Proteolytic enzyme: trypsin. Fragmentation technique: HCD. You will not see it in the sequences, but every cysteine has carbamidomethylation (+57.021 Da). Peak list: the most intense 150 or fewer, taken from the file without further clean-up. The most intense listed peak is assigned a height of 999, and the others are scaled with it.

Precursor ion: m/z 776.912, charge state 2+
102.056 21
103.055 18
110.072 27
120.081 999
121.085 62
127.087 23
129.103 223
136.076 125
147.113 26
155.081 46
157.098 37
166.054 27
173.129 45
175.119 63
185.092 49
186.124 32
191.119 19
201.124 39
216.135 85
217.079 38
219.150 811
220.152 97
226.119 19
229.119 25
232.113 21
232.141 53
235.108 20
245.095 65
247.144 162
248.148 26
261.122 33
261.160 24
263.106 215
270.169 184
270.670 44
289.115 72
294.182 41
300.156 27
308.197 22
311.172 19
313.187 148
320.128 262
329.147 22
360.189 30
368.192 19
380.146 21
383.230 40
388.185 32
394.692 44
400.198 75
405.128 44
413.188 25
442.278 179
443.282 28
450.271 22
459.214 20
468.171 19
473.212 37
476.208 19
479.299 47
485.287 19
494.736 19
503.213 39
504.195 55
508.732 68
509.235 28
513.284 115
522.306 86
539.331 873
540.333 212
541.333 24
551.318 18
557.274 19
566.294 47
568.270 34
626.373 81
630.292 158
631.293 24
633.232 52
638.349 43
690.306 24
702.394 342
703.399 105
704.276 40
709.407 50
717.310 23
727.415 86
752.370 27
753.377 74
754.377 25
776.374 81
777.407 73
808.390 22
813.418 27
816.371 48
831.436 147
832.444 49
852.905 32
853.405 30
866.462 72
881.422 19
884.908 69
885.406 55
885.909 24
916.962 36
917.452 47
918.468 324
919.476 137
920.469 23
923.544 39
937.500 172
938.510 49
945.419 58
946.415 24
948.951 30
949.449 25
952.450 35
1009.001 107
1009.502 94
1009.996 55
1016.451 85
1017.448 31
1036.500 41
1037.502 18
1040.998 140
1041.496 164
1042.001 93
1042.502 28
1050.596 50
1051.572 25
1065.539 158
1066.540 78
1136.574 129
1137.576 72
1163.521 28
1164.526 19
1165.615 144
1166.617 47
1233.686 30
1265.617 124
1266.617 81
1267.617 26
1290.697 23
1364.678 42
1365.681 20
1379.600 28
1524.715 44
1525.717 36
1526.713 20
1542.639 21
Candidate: YVHLITPVPGGVGPM[Oxidation]
Confidence: probable, 90%
PTMs: oxidation on M15 | Molecular formula: C72H113N17O19S | Theoretical neutral mass: 1551.8119 Da | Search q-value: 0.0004 | Measured neutral mass: 1551.809 Da | Termini: one end was not made by the enzyme
Peak annotations: 166.054 [y(1)+], 263.106 [y(2)+], 320.128 [y(3)+], 630.292 [y(7)+], 400.198 [b(3)+], 513.284 [b(4)+], 626.373 [b(5)+], 727.415 [b(6)+], 923.544 [b(8)+], 1233.686 [b(12)+], 1290.697 [b(13)+], 102.056 [y(1)-CH4SO+], 245.095 [y(2)-H2O+], 566.294 [y(7)-CH4SO+], 709.407 [b(6)-H2O+], 485.287 [a(4)+], 110.072 [immonium H], 136.076 [immonium Y], 631.293 [y(7)+ M+1]